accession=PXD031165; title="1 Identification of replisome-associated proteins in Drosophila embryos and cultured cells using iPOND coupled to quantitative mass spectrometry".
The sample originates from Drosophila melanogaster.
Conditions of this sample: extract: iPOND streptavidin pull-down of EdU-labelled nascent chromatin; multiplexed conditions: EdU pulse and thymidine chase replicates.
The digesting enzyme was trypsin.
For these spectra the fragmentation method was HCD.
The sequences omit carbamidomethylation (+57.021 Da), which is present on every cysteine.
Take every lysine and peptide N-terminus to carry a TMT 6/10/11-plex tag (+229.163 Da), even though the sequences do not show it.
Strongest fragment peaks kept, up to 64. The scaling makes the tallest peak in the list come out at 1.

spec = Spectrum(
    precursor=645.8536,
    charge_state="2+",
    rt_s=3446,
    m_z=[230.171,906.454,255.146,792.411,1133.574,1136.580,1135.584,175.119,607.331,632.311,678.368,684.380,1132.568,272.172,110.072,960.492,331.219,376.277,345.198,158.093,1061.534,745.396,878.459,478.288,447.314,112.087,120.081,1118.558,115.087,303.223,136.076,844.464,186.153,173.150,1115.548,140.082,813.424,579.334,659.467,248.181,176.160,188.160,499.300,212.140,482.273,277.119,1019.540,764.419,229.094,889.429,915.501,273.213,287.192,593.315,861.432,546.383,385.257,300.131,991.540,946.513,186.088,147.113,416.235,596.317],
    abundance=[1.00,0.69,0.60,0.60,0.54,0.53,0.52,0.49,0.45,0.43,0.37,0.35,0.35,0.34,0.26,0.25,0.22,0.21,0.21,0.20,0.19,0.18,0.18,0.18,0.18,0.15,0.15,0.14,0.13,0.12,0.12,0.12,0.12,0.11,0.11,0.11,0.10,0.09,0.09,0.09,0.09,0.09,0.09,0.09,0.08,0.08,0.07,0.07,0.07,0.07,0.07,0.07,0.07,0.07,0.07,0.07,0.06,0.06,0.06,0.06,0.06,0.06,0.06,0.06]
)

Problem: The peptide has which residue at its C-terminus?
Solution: The residue is arginine (R).

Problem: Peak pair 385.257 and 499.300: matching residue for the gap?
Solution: Delta = 114.043; match: asparagine (N) (residue mass 114.043).

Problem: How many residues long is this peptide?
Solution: Its length is 9 residues.

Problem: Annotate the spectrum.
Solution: 175.119 [y1], 272.172 [y2], 385.257 [y3], 499.300 [y4], 684.380 [y6], 813.424 [y7], 960.492 [y8], 331.219 [b1], 478.288 [b2], 607.331 [b3], 678.368 [b4], 792.411 [b5], 906.454 [b6], 1019.540 [b7], 158.093 [y1-17], 255.146 [y2-17], 482.273 [y4-17], 596.317 [y5-17], 889.429 [b6-17], 303.223 [a1], 579.334 [a3], 764.419 [a5], 878.459 [a6], 991.540 [a7], 186.088 [int AN], 229.094 [int NN], 277.119 [int FE], 300.131 [int ANN], 112.087 [imm. R-17], 120.081 [imm. F], 230.171 [intact tag]

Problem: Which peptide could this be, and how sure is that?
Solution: {"TFEANNLPR": "high, 99%"}

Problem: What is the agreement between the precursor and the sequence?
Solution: The error is -0.3 ppm relative to the theoretical m/z of 645.8538.

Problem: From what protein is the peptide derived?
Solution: GH10002p (Dmel\CG6013, Q9VE08), residues 172 to 180.